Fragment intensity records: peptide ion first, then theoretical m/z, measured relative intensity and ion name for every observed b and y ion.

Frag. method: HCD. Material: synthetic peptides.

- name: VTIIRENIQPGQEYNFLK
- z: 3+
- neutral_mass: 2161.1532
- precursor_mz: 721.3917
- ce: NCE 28
| peak_mz | RA | label |
| :-: | :-: | :-: |
| 1095.55 | 10000 | y9 |
| 548.28 | 9048 | y9^2 |
| 201.12 | 5405 | b2 |
| 1067.62 | 4392 | b9 |
| 939.56 | 4021 | b8 |
| 826.48 | 2644 | b7 |
| 413.74 | 1783 | b7^2 |
| 470.28 | 1597 | b8^2 |
| 998.49 | 1171 | y8 |
| 813.41 | 1101 | y6 |
| 684.37 | 1078 | y5 |
| 147.11 | 993 | y1 |
| 534.31 | 902 | b9^2 |
| 924.98 | 884 | y15^2 |
| 1032.05 | 625 | y17^2 |
| 260.20 | 613 | y2 |
| 261.16 | 594 | y4^2 |
| 521.31 | 591 | y4 |
| 941.47 | 544 | y7 |
| 407.27 | 463 | y3 |
| 583.39 | 397 | b5 |
| 314.21 | 259 | b3 |
| 1223.61 | 221 | y10 |
| 712.44 | 221 | b6 |
| 427.29 | 152 | b4 |
| 471.24 | 93 | y7^2 |
| 612.31 | 89 | y10^2 |
| 1221.69 | 89 | b11 |
| 582.84 | 86 | b10^2 |
END

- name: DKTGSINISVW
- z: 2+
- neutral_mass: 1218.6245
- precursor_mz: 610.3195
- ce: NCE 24
| peak_mz | RA | label |
| :-: | :-: | :-: |
| 205.10 | 10000 | y1 |
| 1015.54 | 6958 | b10 |
| 304.17 | 2446 | y2 |
| 916.47 | 2310 | b9 |
| 829.44 | 1766 | b8 |
| 716.36 | 942 | b7 |
| 602.31 | 922 | b6 |
| 458.74 | 745 | b9^2 |
| 391.20 | 611 | y3 |
| 244.13 | 580 | b2 |
| 415.22 | 359 | b8^2 |
| 618.32 | 274 | y5 |
| 976.51 | 268 | y9 |
| 489.23 | 213 | b5 |
| 504.28 | 213 | y4 |
| 508.27 | 203 | b10^2 |
| 402.20 | 168 | b4 |
| 358.68 | 151 | b7^2 |
| 345.18 | 151 | b3 |
| 731.41 | 64 | y6 |
| 875.46 | 41 | y8 |
| 818.44 | 40 | y7 |
END

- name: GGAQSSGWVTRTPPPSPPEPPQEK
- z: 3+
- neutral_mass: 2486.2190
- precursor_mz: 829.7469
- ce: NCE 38
| peak_mz | RA | label |
| :-: | :-: | :-: |
| 598.32 | 10000 | y5 |
| 921.47 | 4136 | y8 |
| 501.27 | 2081 | y4 |
| 186.09 | 1721 | b3 |
| 824.41 | 1312 | y7 |
| 829.43 | 1243 | y15^2 |
| 601.81 | 1191 | y11^2 |
| 147.11 | 1160 | y1 |
| 1105.55 | 889 | y10 |
| 461.24 | 734 | y8^2 |
| 1087.53 | 667 | b11 |
| 1087.55 | 667 | y20^2 |
| 1299.66 | 660 | y12 |
| 276.16 | 565 | y2 |
| 1008.50 | 551 | y9 |
| 1202.61 | 535 | y11 |
| 1188.58 | 525 | b12 |
| 727.36 | 456 | y6 |
| 650.33 | 421 | y12^2 |
| 740.37 | 372 | b15^2 |
END

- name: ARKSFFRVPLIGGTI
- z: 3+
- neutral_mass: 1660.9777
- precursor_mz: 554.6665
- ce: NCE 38
| peak_mz | RA | label |
| :-: | :-: | :-: |
| 601.86 | 10000 | b10^2 |
| 715.42 | 8267 | b13^2 |
| 132.10 | 5063 | y1 |
| 686.91 | 3872 | b12^2 |
| 658.40 | 3252 | b11^2 |
| 233.15 | 2461 | y2 |
| 447.26 | 2340 | b7^2 |
| 765.95 | 1109 | b14^2 |
| 496.79 | 1107 | b8^2 |
| 545.32 | 867 | b9^2 |
| 228.15 | 783 | b2 |
| 1202.72 | 313 | b10 |
| 356.24 | 282 | b3 |
| 1089.63 | 145 | b9 |
| 610.36 | 144 | y11^2 |
| 460.28 | 136 | y5 |
| 670.41 | 96 | y7 |
| 290.17 | 73 | y3 |
END

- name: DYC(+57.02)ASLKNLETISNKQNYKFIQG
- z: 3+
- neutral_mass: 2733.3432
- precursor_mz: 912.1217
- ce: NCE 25
| peak_mz | RA | label |
| :-: | :-: | :-: |
| 204.10 | 10000 | y2 |
| 1266.13 | 8018 | b21^2 |
| 1136.06 | 6304 | b19^2 |
| 1209.59 | 5444 | b20^2 |
| 439.13 | 5181 | b3 |
| 1113.10 | 5034 | y19^2 |
| 317.18 | 4929 | y3 |
| 1072.01 | 4458 | b18^2 |
| 835.43 | 3809 | y14^2 |
| 869.43 | 3528 | b15^2 |
| 869.45 | 3528 | y7 |
| 648.30 | 3491 | b11^2 |
| 997.51 | 3455 | y8 |
| 948.99 | 3286 | y16^2 |
| 510.17 | 3232 | b4 |
| 933.46 | 3171 | b16^2 |
| 748.36 | 2981 | b13^2 |
| 663.84 | 2888 | y11^2 |
| 1013.04 | 2693 | y17^2 |
| 770.91 | 2612 | y13^2 |
| 1194.55 | 2512 | b10 |
| 990.48 | 2457 | b17^2 |
| 464.25 | 2407 | y4 |
| 279.10 | 2405 | b2 |
| 1228.63 | 2322 | y21^2 |
| 592.35 | 2234 | y5 |
| 597.20 | 2126 | b5 |
| 1065.50 | 1912 | b9 |
| 704.84 | 1521 | b12^2 |
END

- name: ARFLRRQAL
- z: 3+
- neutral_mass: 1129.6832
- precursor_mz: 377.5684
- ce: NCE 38
| peak_mz | RA | label |
| :-: | :-: | :-: |
| 400.75 | 10000 | b6^2 |
| 228.15 | 6606 | b2 |
| 375.21 | 5986 | b3 |
| 132.10 | 5771 | y1 |
| 488.30 | 4097 | b4 |
| 452.28 | 4072 | y7^2 |
| 322.70 | 3521 | b5^2 |
| 378.75 | 3506 | y6^2 |
| 322.20 | 2307 | y5^2 |
| 487.30 | 2186 | y4 |
| 644.40 | 2037 | b5 |
| 203.14 | 1199 | y2 |
| 464.78 | 676 | b7^2 |
| 500.30 | 358 | b8^2 |
END

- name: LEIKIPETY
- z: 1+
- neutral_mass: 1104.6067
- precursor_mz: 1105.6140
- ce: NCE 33
| peak_mz | RA | label |
| :-: | :-: | :-: |
| 597.40 | 10000 | b5 |
| 243.13 | 4895 | b2 |
| 356.22 | 2981 | b3 |
| 509.22 | 2328 | y4 |
| 484.31 | 2251 | b4 |
| 622.31 | 922 | y5 |
| 750.40 | 471 | y6 |
| 283.13 | 344 | y2 |
| 694.45 | 154 | b6 |
END